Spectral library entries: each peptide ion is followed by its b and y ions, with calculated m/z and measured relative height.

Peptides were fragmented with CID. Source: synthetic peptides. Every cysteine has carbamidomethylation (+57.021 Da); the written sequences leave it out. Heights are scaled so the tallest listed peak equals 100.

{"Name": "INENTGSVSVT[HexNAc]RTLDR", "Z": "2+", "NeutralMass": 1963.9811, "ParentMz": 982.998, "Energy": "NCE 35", "peaks": [[290.15,1,"y2"],[357.18,2,"b3"],[403.23,2,"y3"],[471.22,1,"b4"],[504.28,9,"y4"],[572.27,2,"b5"],[575.81,2,"y8++"],[625.34,2,"y9++"],[660.38,2,"y5"],[668.86,7,"y10++"],[697.37,9,"y11++"],[747.89,5,"y12++"],[781.89,3,"b13++"],[804.91,73,"y13++"],[815.39,2,"b8"],[869.43,12,"y14++"],[902.42,4,"b9"],[926.46,7,"y15++"],[964.51,14,"y6"],[1063.57,2,"y7"],[1150.61,2,"y8"],[1249.67,2,"y9"],[1393.73,2,"y11"],[1461.72,3,"b12"],[1562.77,2,"b13"],[1675.85,4,"b14"],[1790.88,100,"b15"]]}

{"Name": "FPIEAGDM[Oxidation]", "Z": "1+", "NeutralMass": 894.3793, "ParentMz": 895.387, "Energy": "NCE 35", "peaks": [[281.08,3,"y2"],[338.10,3,"y3"],[358.21,5,"b3"],[409.14,13,"y4"],[487.26,26,"b4"],[538.18,19,"y5"],[558.29,32,"b5"],[615.31,18,"b6"],[651.27,5,"y6"],[730.34,100,"b7"],[748.32,20,"y7"]]}

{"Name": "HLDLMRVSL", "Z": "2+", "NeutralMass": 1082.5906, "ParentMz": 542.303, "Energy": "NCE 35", "peaks": [[219.13,2,"y2"],[251.15,43,"b2"],[366.18,10,"b3"],[383.71,10,"b6++"],[433.24,8,"b7++"],[474.30,5,"y4"],[476.76,21,"b8++"],[479.26,6,"b4"],[605.34,11,"y5"],[610.30,3,"b5"],[718.43,23,"y6"],[766.40,2,"b6"],[833.45,100,"y7"],[865.47,2,"b7"],[946.54,27,"y8"]]}

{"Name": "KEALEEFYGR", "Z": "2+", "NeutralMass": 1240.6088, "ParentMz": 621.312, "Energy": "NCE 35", "peaks": [[232.14,4,"y2"],[258.14,10,"b2"],[329.18,6,"b3"],[350.68,2,"b6++"],[395.20,13,"y3"],[424.21,5,"b7++"],[442.27,9,"b4"],[542.27,34,"y4"],[557.26,3,"y9++"],[571.31,13,"b5"],[671.31,49,"y5"],[700.35,10,"b6"],[800.36,68,"y6"],[847.42,7,"b7"],[913.44,35,"y7"],[984.48,100,"y8"],[1010.48,5,"b8"],[1067.50,3,"b9"],[1113.52,91,"y9"]]}

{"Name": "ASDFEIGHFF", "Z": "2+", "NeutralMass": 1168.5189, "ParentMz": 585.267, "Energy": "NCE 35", "peaks": [[166.09,2,"y1"],[274.10,13,"b3"],[313.15,15,"y2"],[375.18,2,"y6++"],[421.17,15,"b4"],[429.19,4,"b8++"],[448.72,2,"y7++"],[450.21,18,"y3"],[502.73,38,"b9++"],[506.23,11,"y8++"],[507.24,100,"y4"],[550.21,50,"b5"],[620.32,65,"y5"],[663.30,50,"b6"],[720.32,9,"b7"],[749.36,50,"y6"],[857.38,23,"b8"],[896.43,22,"y7"],[1004.45,23,"b9"],[1011.46,24,"y8"],[1098.49,2,"y9"]]}

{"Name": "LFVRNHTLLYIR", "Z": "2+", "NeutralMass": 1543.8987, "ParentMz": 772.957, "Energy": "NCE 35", "peaks": [[261.16,17,"b2"],[288.20,7,"y2"],[360.23,7,"b3"],[384.22,7,"b6++"],[389.74,3,"y6++"],[434.74,31,"b7++"],[451.27,28,"y3"],[491.29,41,"b8++"],[515.30,10,"y8++"],[516.33,52,"b4"],[547.83,97,"b9++"],[564.35,31,"y4"],[593.35,10,"y9++"],[629.36,66,"b10++"],[630.37,31,"b5"],[642.88,24,"y10++"],[677.43,45,"y5"],[685.90,28,"b11++"],[716.41,17,"y11++"],[767.43,14,"b6"],[778.48,24,"y6"],[868.48,7,"b7"],[915.54,69,"y7"],[981.56,34,"b8"],[1029.58,100,"y8"],[1094.65,52,"b9"],[1257.71,31,"b10"],[1370.79,72,"b11"]]}

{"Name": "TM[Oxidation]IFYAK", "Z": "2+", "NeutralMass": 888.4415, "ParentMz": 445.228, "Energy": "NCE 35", "peaks": [[147.11,3,"y1"],[218.15,3,"y2"],[249.09,29,"b2"],[362.17,9,"b3"],[381.21,8,"y3"],[394.70,4,"y6++"],[509.24,3,"b4"],[528.28,26,"y4"],[641.37,100,"y5"],[672.31,2,"b5"],[743.34,5,"b6"],[788.40,5,"y6"]]}

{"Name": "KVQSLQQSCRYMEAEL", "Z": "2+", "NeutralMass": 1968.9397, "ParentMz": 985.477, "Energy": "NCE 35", "peaks": [[332.18,2,"y3"],[356.23,17,"b3"],[450.25,3,"b8++"],[461.22,3,"y4"],[530.27,4,"b9++"],[536.23,2,"y8++"],[556.35,15,"b5"],[579.75,3,"y9++"],[592.26,1,"y5"],[608.32,3,"b10++"],[643.78,7,"y10++"],[684.40,4,"b6"],[707.81,15,"y11++"],[755.33,10,"y6"],[764.35,3,"y12++"],[807.87,4,"y13++"],[812.46,2,"b7"],[819.89,23,"b13++"],[855.41,29,"b14++"],[871.90,19,"y14++"],[911.43,15,"y7"],[919.93,26,"b15++"],[921.43,100,"y15++"],[1071.46,2,"y8"],[1158.49,4,"y9"],[1215.63,2,"b10"],[1286.55,8,"y10"],[1378.69,4,"b11"],[1414.61,2,"y11"],[1509.73,2,"b12"],[1527.69,1,"y12"],[1614.73,5,"y13"]]}

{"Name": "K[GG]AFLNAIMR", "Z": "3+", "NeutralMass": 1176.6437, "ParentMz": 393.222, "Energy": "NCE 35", "peaks": [[157.59,2,"b2++"],[175.12,5,"y1"],[210.13,14,"y3++"],[231.13,1,"b3++"],[245.64,9,"y4++"],[287.67,7,"b4++"],[302.67,14,"y5++"],[306.16,100,"y2"],[314.18,4,"b2"],[344.69,21,"b5++"],[359.21,3,"y6++"],[380.21,61,"b6++"],[419.24,55,"y3"],[432.74,4,"y7++"],[436.75,38,"b7++"],[461.25,7,"b3"],[490.28,25,"y4"],[502.27,7,"b8++"],[574.33,9,"b4"],[604.32,6,"y5"],[688.38,7,"b5"],[759.41,15,"b6"]]}

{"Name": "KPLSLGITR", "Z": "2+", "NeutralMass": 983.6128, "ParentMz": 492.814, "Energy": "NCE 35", "peaks": [[175.12,12,"y1"],[226.15,10,"b2"],[276.17,10,"y2"],[298.69,4,"b6++"],[339.24,6,"b3"],[355.23,2,"b7++"],[380.24,2,"y7++"],[389.25,4,"y3"],[405.76,4,"b8++"],[426.27,6,"b4"],[428.77,69,"y8++"],[446.27,25,"y4"],[539.36,8,"b5"],[559.36,13,"y5"],[646.39,54,"y6"],[709.46,4,"b7"],[759.47,40,"y7"],[810.51,8,"b8"],[856.53,100,"y8"]]}

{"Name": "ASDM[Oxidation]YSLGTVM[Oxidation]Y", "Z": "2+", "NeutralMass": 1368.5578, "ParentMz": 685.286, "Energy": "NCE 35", "peaks": [[329.12,36,"y2"],[421.14,7,"b4"],[428.18,14,"y3"],[529.23,16,"y4"],[584.20,32,"b5"],[586.25,100,"y5"],[671.23,23,"b6"],[699.34,29,"y6"],[784.32,52,"b7"],[786.37,45,"y7"],[841.34,12,"b8"],[942.39,10,"b9"],[949.43,9,"y8"],[1041.46,19,"b10"],[1188.49,13,"b11"]]}

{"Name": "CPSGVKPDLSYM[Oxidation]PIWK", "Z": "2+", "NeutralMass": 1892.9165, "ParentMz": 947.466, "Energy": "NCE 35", "peaks": [[333.19,14,"y2"],[345.12,6,"b3"],[402.14,8,"b4"],[501.21,38,"b5"],[527.28,2,"y8++"],[543.33,32,"y4"],[584.79,5,"y9++"],[602.79,2,"b11++"],[629.31,32,"b6"],[633.32,2,"y10++"],[676.30,3,"b12++"],[690.36,8,"y5"],[697.36,12,"y11++"],[724.83,3,"b13++"],[726.36,5,"b7"],[775.41,17,"y13++"],[781.37,12,"b14++"],[818.92,26,"y14++"],[841.39,30,"b8"],[853.43,8,"y6"],[867.45,14,"y15++"],[874.41,18,"b15++"],[940.46,8,"y7"],[954.47,5,"b9"],[1041.50,6,"b10"],[1053.54,33,"y8"],[1168.57,2,"y9"],[1204.57,11,"b11"],[1265.62,100,"y10"],[1351.60,30,"b12"],[1393.72,21,"y11"],[1492.79,2,"y12"],[1549.81,5,"y13"],[1561.74,14,"b14"],[1636.84,2,"y14"],[1747.82,3,"b15"]]}

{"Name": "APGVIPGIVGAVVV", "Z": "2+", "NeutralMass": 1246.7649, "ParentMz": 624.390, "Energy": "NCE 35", "peaks": [[217.15,18,"y2"],[316.22,11,"y3"],[325.19,11,"b4"],[438.27,54,"b5"],[444.28,4,"y5"],[535.32,11,"b6"],[543.35,25,"y6"],[592.35,36,"b7"],[705.43,21,"b8"],[804.50,29,"b9"],[810.51,68,"y9"],[923.59,11,"y10"],[932.56,21,"b11"],[1031.62,100,"b12"],[1130.69,7,"b13"]]}

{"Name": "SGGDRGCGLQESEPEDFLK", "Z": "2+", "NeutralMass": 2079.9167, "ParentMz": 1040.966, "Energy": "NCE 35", "peaks": [[407.27,16,"y3"],[473.21,3,"b5"],[522.29,10,"y4"],[530.23,1,"b6"],[602.75,5,"b12++"],[651.33,1,"y5"],[690.26,4,"b7"],[747.28,3,"b8"],[748.39,52,"y6"],[837.84,5,"b16++"],[860.37,13,"b9"],[877.43,5,"y7"],[882.91,38,"y15++"],[911.37,7,"b17++"],[940.43,2,"y16++"],[964.46,17,"y8"],[967.91,9,"b18++"],[968.94,8,"y17++"],[988.43,18,"b10"],[997.45,2,"y18++"],[1093.50,6,"y9"],[1117.47,30,"b11"],[1204.50,17,"b12"],[1221.56,3,"y10"],[1333.54,100,"b13"],[1334.65,38,"y11"],[1391.67,3,"y12"],[1430.60,1,"b14"],[1559.64,13,"b15"],[1608.72,4,"y14"],[1674.67,36,"b16"],[1821.73,7,"b17"],[1934.82,5,"b18"]]}